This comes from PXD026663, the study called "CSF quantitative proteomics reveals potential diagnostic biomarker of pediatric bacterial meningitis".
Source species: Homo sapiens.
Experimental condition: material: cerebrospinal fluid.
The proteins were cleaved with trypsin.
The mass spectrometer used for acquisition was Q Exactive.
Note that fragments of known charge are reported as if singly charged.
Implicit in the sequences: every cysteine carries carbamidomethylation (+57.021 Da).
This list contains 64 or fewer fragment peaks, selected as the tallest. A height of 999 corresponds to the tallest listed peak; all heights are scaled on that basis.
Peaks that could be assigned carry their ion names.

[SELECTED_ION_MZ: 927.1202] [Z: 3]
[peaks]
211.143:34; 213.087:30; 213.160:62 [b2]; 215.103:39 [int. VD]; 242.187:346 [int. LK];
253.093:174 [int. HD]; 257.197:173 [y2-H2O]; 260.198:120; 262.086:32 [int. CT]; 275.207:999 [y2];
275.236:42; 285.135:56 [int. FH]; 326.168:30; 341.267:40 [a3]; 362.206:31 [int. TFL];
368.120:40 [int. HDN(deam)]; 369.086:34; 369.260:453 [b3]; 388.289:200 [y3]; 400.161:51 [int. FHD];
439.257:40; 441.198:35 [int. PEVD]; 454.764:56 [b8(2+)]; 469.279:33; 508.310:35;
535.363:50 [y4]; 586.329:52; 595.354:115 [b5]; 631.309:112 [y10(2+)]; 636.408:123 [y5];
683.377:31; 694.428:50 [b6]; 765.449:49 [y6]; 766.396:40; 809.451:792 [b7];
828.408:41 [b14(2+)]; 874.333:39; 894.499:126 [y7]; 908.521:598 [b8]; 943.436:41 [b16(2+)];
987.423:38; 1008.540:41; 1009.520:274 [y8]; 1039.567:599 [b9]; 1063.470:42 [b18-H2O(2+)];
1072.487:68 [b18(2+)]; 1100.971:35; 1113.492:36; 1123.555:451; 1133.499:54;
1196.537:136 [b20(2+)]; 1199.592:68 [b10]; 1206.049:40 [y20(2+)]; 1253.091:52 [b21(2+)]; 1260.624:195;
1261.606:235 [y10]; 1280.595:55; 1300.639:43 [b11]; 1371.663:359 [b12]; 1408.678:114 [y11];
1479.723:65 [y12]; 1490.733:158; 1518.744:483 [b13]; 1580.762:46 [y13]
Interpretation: LVRPEVDVMCTAFHDN(deam)EETFLKK
Confidence: 0.98
Mods: deamidation on N16
Chemical formula: C122H191N31O39S2
Monoisotopic mass: 2778.3357 Da
Mass error: +1.1 ppm
Share of listed intensity explained: 82%
Bonds covered: 19 of 22
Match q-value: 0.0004
Source protein: Albumin (ALB, P02768)
Position in protein: 139-161
Neutral mass: 2778.339 Da
Stretches of unproven order: L1-V2, P4-E5